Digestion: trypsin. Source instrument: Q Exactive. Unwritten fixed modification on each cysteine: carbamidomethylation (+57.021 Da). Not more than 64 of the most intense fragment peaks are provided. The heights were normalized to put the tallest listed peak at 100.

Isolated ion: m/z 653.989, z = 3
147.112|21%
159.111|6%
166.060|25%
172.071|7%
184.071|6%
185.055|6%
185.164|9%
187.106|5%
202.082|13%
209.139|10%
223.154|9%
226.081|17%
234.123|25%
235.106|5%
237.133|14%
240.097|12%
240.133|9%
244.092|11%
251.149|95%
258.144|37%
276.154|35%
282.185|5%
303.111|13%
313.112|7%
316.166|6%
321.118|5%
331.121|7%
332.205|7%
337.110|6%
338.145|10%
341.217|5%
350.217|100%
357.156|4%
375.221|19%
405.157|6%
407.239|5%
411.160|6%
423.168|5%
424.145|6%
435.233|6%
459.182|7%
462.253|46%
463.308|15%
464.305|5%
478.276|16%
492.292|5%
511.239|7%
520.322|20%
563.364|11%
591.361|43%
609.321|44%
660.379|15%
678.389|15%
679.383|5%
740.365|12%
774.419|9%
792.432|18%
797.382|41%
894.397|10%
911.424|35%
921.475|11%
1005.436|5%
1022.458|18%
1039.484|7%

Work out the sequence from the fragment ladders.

The precursor is at m/z 653.989, its charge is 3+, and its neutral mass is 1958.945 Da.

y fragments, read from the C-terminus, starting with one water and one proton (19.018):
y1 147.112: +128.094 = K
y2 276.154: +129.042 = E
y3 375.221: +99.067 = V
y4 462.253: +87.032 = S
y5 609.321: +147.068 = F
y6 740.365: +131.044 = M
y7 797.382: +57.017 = G
y8 911.424: +114.042 = N
y9 1039.484: +128.060 = Q
From: last y ion; to: whole peptide (MH+); difference: 920.47 = residues left unassigned

b-ion series, N-terminus onward, starting at 1.007 (a proton):
b2 251.149: +250.142 = a gap that could be H + L/I
b3 350.217: +99.068 = V
b5 520.322: +170.105 = a gap that could be A + V, or G + L/I
b6 591.361: +71.039 = A
b7 678.389: +87.028 = S
b8 792.432: +114.043 = N
b9 921.475: +129.043 = E

Reading, N- to C-terminus: [gap 250.142]V[gap 170.105]ASNEQNGMFSVEK (unresolved stretches are given as masses).

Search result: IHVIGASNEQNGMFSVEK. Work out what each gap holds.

250.142 Da is IH, whose residues add up to 250.143.
170.105 Da is IG, whose residues add up to 170.106.
The peptide's calculated mass is 1958.952 Da.

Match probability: 0.99
Fragment assignments: 350.217 (b(3)+) | 251.149 (b(2)+) | 462.253 (y(4)+) | 609.321 (y(5)+) | 591.361 (b(6)+) | 797.382 (y(7)+) | 258.144 (y(2)-H2O+) | 276.154 (y(2)+) | 911.424 (y(8)+) | 147.112 (y(1)+) | 520.322 (b(5)+) | 375.221 (y(3)+) | 792.432 (b(8)+) | 1022.458 (y(9)-NH3+) | 226.081 (internal NE-H2O) | 660.379 (b(7)-H2O+) | 678.389 (b(7)+) | 237.133 (internal HV) | 303.111 (internal NGM) | 202.082 (internal SN) | 740.365 (y(6)+) | 921.475 (b(9)+) | 563.364 (a(6)+) | 244.092 (internal NE) | 894.397 (y(8)-NH3+) | 209.139 (internal HV-CO) | 223.154 (a(2)+) | 774.419 (b(8)-H2O+) | 1039.484 (y(9)+) | 172.071 (internal NG) | 331.121 (internal SNE) | 511.239 (y(9)-H2O++) | 313.112 (internal SNE-H2O) | 332.205 (b(3)-H2O+) | 459.182 (internal SNEQ) | 184.071 (internal SN-H2O) | 159.111 (internal SV-CO) | 235.106 (internal FS) | 187.106 (internal SV) | 423.168 (internal GMFS) | 341.217 (internal VIGA) | 407.239 (internal HVIG)